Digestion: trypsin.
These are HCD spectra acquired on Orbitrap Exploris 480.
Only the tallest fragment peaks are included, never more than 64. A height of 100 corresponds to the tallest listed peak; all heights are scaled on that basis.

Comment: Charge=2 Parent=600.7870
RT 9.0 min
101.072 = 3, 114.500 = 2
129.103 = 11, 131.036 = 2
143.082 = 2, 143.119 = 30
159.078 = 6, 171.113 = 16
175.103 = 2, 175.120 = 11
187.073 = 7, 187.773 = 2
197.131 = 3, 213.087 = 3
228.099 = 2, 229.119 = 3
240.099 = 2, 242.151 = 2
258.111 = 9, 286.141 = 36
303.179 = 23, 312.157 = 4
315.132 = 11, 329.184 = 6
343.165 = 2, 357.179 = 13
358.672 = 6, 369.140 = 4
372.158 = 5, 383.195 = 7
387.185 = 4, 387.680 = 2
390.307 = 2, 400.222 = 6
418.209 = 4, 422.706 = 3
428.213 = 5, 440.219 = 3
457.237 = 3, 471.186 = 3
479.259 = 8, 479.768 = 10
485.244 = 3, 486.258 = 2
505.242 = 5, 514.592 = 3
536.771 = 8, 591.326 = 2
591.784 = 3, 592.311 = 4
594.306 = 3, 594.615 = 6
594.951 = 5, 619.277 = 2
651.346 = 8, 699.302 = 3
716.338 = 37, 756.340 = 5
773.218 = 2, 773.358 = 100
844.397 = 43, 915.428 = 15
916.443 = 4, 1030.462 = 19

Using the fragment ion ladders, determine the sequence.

Taking the precursor at m/z 600.7870 with its charge of 2+, we get a neutral mass of 1199.559 Da.

The y series goes from the C-terminus, and its starting value is water plus a proton (19.018):
y1 175.120: +156.102 = R
y2 303.179: +128.059 = Q
y3 418.209: +115.030 = D
y4 505.242: +87.033 = S
y5 619.277: +114.035 = N
y6 716.338: +97.061 = P
y7 773.358: +57.020 = G
y8 844.397: +71.039 = A
y9 915.428: +71.031 = A
y10 1030.462: +115.034 = D
The whole peptide (MH+) lies 170.10 above the last y ion, matching a gap that could be A + V, or G + L/I

b series, N-terminal end first, starting from the mass of a proton (1.007):
b2 171.113: +170.106 = a gap that could be A + V, or G + L/I
b3 286.141: +115.028 = D
b4 357.179: +71.038 = A
b5 428.213: +71.034 = A
b6 485.244: +57.031 = G

From these steps alone: (170.106 Da)DAAGPNSDQR.

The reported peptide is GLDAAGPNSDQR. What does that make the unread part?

170.106 = GL (calculated 170.106)
Whole peptide: calculated 1199.553 Da, measured 1199.559.

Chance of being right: 99%
Fragment assignments: 175.120 = y1, 303.179 = y2, 418.209 = y3, 505.242 = y4, 619.277 = y5, 716.338 = y6, 358.672 = y6²⁺, 773.358 = y7, 387.185 = y7²⁺, 844.397 = y8, 422.706 = y8²⁺, 915.428 = y9, 1030.462 = y10, 171.113 = b2, 286.141 = b3, 357.179 = b4, 428.213 = b5, 485.244 = b6, 699.302 = y6-NH3, 756.340 = y7-NH3, 143.119 = a2, 329.184 = a4, 400.222 = a5, 591.784 = p-H2O²⁺, 143.082 = internal AA, 159.078 = internal DA-CO, 187.073 = internal DA, 229.119 = internal LD, 258.111 = internal DAA, 315.132 = internal DAAG, 101.072 = Imm-Q